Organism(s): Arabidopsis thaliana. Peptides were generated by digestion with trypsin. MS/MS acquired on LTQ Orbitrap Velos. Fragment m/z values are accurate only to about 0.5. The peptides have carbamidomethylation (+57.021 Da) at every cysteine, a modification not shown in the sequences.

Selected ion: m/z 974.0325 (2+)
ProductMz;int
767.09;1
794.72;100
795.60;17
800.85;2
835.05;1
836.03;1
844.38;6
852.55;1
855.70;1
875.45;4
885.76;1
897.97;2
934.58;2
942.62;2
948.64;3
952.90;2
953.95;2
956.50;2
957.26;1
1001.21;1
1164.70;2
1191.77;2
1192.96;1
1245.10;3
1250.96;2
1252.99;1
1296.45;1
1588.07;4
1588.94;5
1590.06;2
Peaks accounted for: -
Rank 1: no confident match